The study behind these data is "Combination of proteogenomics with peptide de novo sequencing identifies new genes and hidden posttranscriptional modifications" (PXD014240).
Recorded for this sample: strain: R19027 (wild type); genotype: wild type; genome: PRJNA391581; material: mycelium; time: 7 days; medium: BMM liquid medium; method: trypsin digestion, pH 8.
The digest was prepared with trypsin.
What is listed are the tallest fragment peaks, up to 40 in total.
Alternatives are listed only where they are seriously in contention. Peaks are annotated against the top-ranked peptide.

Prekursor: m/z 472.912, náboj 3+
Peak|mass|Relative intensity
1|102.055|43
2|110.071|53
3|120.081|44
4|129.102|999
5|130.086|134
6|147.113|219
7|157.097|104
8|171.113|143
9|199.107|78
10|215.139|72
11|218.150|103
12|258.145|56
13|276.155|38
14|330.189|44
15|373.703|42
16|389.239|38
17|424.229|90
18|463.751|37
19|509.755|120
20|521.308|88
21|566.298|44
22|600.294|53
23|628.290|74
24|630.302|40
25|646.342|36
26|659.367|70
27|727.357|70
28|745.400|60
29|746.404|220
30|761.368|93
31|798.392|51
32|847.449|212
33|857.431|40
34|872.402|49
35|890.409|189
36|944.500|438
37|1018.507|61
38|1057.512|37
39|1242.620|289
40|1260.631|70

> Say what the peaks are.
102.055 [Imm-E], 129.102 [a2], 130.086 [y1-NH3], 147.113 [y1], 157.097 [b2], 258.145 [a3], 276.155 [y2], 389.239 [y3], 509.755 [y8²⁺], 566.298 [y9²⁺], 646.342 [y5], 761.368 [y6], 872.402 [y7-H2O], 890.409 [y7], 1018.507 [y8], 1242.620 [y10-H2O], 1260.631 [y10]

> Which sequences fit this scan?
1. GVELKEDEQLEK - 99%

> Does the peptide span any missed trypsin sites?
1 missed, following K5.